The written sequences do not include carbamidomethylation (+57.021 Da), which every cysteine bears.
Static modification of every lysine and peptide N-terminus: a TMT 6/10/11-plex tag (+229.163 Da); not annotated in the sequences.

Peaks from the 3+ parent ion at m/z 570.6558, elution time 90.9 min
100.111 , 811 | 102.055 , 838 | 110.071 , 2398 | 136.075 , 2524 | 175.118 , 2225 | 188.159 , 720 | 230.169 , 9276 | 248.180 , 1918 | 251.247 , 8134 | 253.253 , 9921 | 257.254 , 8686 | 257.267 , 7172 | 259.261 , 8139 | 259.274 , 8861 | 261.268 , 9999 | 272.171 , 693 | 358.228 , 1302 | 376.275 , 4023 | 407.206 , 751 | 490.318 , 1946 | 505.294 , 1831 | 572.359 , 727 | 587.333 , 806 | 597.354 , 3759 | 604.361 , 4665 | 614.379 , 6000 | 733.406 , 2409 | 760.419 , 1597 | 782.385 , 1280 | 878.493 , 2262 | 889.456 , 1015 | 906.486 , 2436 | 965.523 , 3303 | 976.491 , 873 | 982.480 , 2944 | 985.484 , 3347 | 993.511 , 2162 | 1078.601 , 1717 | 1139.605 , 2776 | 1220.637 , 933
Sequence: RLDYESLNNK
ID confidence: firm, 99%
Competing matches: none
Molecular formula: C69[13C]8H126N18[15N]2O23 | Calculated monoisotopic mass: 1708.9514 Da | Precursor error: -3.4 ppm | Intensity explained: 35% | Protein match: Cadherin domain-containing protein (MGAL_10B071601, A0A8B6GW69) | Location: 997-1006 | Organism: Mytilus galloprovincialis
Peak labels: {"y1 +K": 376.275, "y2 +N": 490.318, "y3 +N": 604.361, "b3 +RLD": 614.379, "b5 +YE": 906.486, "b6 +S": 993.511, "b8 +LN": 1220.637, "y3-NH3": 587.333, "b3-NH3": 597.354, "b4-NH3": 760.419, "b5-NH3": 889.456, "b6-NH3": 976.491, "a5": 878.493, "a6": 965.523, "imm E": 102.055, "imm Y": 136.075, "cleaved tag": 230.169}

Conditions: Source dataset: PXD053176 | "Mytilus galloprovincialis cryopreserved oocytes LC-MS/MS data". The specimen is from Mytilus galloprovincialis. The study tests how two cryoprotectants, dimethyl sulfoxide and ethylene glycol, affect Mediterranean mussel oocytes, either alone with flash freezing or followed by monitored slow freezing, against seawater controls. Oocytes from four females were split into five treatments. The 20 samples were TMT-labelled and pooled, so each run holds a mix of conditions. Sample conditions: material: oocytes; multiplexed conditions: seawater control, DMSO 1.5 M, ethylene glycol 1.5 M, each cryoprotectant with flash freezing or monitored slow freezing; fraction: 5. For digestion, trypsin was used. Acquired on LTQ Orbitrap Elite.